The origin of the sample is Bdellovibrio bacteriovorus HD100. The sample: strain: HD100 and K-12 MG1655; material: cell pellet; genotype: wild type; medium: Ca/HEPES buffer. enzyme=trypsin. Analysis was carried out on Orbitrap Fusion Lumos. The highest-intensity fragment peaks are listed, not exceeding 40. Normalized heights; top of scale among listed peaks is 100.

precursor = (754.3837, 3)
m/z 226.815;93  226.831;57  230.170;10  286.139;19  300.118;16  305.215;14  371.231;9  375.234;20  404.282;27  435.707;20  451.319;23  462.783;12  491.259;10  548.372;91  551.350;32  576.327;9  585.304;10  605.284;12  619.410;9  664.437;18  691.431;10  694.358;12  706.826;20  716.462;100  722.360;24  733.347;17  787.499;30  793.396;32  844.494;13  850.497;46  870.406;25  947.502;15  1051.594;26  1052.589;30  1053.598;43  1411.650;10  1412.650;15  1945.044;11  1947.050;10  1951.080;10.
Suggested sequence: [+304.2071]-VFLADPSDLEHQDDLSR (secure, 99%)
Calculated monoisotopic mass: 2260.1296 Da; Precursor error: -0.2 ppm; Bond coverage: 8 of 16; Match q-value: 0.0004; Measured neutral mass: 2260.129 Da; Residues whose order the peaks leave open: A4-D5, P6-E10, L15-R17
Labelled peaks:
- 375.234: y3
- 605.284: y5
- 733.347: y6
- 870.406: y7
- 435.707: y7++
- 1411.650: y12
- 404.282: b1
- 551.350: b2
- 664.437: b3
- 850.497: b5
- 300.118: int(DPS)
- 305.215: tag ion
- 1412.650: y12 M+1